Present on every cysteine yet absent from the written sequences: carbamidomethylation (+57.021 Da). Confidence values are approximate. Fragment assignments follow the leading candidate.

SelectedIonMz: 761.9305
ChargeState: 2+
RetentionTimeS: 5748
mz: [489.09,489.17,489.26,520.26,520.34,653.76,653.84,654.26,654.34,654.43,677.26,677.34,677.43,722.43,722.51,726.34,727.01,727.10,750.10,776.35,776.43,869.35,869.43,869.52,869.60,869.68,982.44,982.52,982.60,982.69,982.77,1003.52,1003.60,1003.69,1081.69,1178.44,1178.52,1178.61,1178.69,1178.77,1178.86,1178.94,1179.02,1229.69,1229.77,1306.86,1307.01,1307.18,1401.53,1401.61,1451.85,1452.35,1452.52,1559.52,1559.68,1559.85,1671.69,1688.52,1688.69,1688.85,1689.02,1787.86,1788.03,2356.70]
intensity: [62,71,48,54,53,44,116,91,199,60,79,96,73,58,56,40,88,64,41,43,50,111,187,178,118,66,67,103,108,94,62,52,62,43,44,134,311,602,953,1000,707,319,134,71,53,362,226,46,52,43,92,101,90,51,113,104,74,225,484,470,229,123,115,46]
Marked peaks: 520.26 y4 | 722.43 y6 +SD | 869.43 y7 +F | 982.60 y8 +I | 1081.69 y9 +V | 1178.77 y10 +P | 1306.86 y11 +K | 653.84 y11^2+ | 654.34 b6 | 1003.60 b9 +FSD | 1229.69 b11 +LI
Rank 1: SEKPVIFSDLIFK
Confidence in the match: confident
Modifications: none
Molecular formula: C73H115N15O20
Calculated monoisotopic mass: 1521.8443 Da
Share of listed intensity explained: 22%
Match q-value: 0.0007
Protein: Lipoprotein (TS59_0548, A0AAE2JSU1)

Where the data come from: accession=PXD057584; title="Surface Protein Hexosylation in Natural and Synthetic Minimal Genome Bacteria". Species in the dataset: Mycoplasmoides genitalium G37 and Mycoplasma mycoides subsp. capri str. GM12. Conditions of this sample: strain: JCVI-Syn3A; material: membrane-enriched cell fraction; genotype: synthetic minimal genome; medium: SP4 medium with 3 mg/mL maltose; time: stationary phase; extract: trypsin/Lys-C digest, C18 cleanup. The proteins were cleaved with trypsin. MS instrument: LTQ Orbitrap Velos Pro. Low-resolution MS/MS; allow 0.5 m/z on fragment masses.